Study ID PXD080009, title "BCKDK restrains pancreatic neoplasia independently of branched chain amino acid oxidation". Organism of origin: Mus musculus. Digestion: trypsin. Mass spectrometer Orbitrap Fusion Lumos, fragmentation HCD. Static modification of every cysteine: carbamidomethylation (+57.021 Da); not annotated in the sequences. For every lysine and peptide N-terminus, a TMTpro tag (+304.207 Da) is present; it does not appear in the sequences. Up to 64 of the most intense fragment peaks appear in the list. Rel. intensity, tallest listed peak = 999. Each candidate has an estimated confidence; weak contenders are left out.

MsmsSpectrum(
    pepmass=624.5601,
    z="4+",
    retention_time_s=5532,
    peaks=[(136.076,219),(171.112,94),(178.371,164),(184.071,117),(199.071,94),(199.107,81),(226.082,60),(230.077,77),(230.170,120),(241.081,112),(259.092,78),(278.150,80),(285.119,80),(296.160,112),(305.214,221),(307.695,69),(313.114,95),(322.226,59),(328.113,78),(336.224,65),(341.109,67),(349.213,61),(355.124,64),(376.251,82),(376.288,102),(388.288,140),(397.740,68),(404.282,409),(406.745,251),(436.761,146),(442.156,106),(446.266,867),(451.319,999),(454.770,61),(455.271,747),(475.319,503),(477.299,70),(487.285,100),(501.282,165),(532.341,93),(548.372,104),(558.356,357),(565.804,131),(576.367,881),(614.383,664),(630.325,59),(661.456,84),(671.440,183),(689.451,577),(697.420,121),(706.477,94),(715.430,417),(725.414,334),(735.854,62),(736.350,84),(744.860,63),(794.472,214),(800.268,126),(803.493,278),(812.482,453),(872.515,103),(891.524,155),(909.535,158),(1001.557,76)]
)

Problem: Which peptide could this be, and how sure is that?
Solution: VATLNS(+79.97)EEENDPPTYK, probability 0.99

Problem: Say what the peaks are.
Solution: 136.08 [Y immonium] | 171.11 [internal-PT-CO] | 199.11 [internal-PT] | 230.08 [internal-ND] | 241.08 [internal-EE-H2O] | 259.09 [internal-EE] | 278.15 [internal-PPT-H2O] | 296.16 [internal-PPT] | 305.21 [cleaved tag] | 307.70 [y2²⁺] | 349.21 [y3-H2O²⁺] | 376.29 [a1] | 397.74 [y4-H2O²⁺] | 404.28 [b1] | 406.75 [y4²⁺] | 446.27 [y5-H2O²⁺] | 451.32 [y1] | 455.27 [y5²⁺] | 475.32 [b2] | 548.37 [a3] | 558.36 [b3-H2O] | 576.37 [b3] | 614.38 [y2] | 661.46 [a4] | 671.44 [b4-H2O] | 689.45 [b4] | 697.42 [y3-H2O] | 715.43 [y3] | 794.47 [y4-H2O] | 803.49 [b5] | 812.48 [y4] | 872.52 [b6-H3PO4] | 891.52 [y5-H2O] | 909.54 [y5] | 1001.56 [b7-H3PO4]